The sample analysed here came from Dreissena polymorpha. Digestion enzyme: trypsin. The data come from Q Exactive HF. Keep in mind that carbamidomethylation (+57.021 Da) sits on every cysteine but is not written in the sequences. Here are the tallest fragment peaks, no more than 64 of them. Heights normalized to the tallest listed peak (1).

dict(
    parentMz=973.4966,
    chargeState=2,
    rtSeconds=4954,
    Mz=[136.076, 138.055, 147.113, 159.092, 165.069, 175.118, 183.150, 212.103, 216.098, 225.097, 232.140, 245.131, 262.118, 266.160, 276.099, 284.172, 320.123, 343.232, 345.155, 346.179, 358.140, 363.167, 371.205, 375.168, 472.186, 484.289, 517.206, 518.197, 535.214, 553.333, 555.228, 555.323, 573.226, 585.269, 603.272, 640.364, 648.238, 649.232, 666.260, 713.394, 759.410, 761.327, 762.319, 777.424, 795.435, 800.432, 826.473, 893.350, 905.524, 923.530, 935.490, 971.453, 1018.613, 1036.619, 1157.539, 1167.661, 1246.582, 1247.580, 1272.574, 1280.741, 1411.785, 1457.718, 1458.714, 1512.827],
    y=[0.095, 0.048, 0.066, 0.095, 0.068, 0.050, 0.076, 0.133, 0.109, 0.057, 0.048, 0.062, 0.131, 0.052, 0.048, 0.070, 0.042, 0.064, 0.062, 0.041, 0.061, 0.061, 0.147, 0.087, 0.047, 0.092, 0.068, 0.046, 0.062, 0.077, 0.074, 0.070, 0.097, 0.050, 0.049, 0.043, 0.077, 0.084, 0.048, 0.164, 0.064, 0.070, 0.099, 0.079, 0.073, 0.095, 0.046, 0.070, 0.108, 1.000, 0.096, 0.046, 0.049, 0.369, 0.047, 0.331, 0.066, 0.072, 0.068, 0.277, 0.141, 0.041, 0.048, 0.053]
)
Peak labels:
147.113,y1 +K
284.172,y2 +H
371.205,y3 +S
484.289,y4 +L
555.323,y5 +A
713.394,y7 +GT
826.473,y8 +L
923.530,y9 +P
1036.619,y10 +L
1167.661,y11 +M
1280.741,y12 +L
1411.785,y13 +M
1512.827,y14 +T
320.123,b3 +GDF
535.214,b5 +NT
666.260,b6 +M
266.160,y2-H2O
905.524,y9-H2O
1018.613,y10-H2O
517.206,b5-H2O
648.238,b6-H2O
649.232,b6-NH3
761.327,b7-H2O
762.319,b7-NH3
893.350,b8-NH3
216.098,internal-NT
225.097,internal-SH
245.131,internal-ML
262.118,internal-FN
345.155,internal-FNT-H2O
346.179,internal-TML
363.167,internal-FNT
553.333,internal-PLGTAL
Likeliest peptide: GDFNTMLMLPLGTALSHK
Reliability: 99%
Chemical formula: C86H140N22O25S2 | Backbone bonds with an ion: 14 of 17 | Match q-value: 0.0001 | Source protein: Vitellogenin domain-containing protein (DPMN_192633, A0A9D4BFA6) | Protein's organism: Dreissena polymorpha | Stretches of unproven order: G1-F3, G12-T13